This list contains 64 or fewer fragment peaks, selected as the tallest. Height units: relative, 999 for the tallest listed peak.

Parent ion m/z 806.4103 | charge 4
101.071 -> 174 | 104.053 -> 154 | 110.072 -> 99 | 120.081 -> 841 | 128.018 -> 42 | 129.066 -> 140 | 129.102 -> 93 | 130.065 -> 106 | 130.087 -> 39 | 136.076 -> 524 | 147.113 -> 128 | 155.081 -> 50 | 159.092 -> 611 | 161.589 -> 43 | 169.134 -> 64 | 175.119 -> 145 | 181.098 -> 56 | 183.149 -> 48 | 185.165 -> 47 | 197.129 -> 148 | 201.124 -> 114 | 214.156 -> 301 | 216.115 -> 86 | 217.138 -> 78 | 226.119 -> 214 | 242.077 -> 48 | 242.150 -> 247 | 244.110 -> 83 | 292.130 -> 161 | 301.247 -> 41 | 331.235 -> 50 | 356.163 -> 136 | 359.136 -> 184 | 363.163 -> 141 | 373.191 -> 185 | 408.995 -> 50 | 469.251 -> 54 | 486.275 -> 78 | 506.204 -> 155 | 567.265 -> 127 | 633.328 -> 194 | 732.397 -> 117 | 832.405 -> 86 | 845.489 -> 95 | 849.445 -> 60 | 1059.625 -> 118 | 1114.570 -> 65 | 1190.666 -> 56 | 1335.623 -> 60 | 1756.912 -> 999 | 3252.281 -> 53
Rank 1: QIMIYQAFGWDIPQFGHMTLIVNESRK [probable]
Molecular formula: C148H224N38O39S2; Intensity explained: 80%; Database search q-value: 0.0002; Organism: Bacillus subtilis
Peak annotations: y1 (147.113), y5 (633.328), y6 (732.397), y7 (845.489), y9 (1059.625), y10 (1190.666), y15 (1756.912), y19²⁺ (1114.570), b2 (242.150), b3 (373.191), b4 (486.275), y1-H2O (129.102), y1-NH3 (130.087), b3-NH3 (356.163), b4-NH3 (469.251), b11-H2O (1335.623), a1 (101.071), a2 (214.156), int(GW-CO) (216.115), int(PQ) (226.119), int(GW) (244.110), int(YQ) (292.130), int(GWD) (359.136), int(FGWD) (506.204), int(PQFGH) (567.265), imm. M (104.053), imm. H (110.072), imm. F (120.081), imm. Y (136.076), imm. W (159.092)

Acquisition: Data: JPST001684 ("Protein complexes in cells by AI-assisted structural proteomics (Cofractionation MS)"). The sample material stems from Bacillus subtilis subsp. subtilis str. 168. The sample: strain: 168. Digestion enzyme: trypsin. Analysis was carried out on Q Exactive.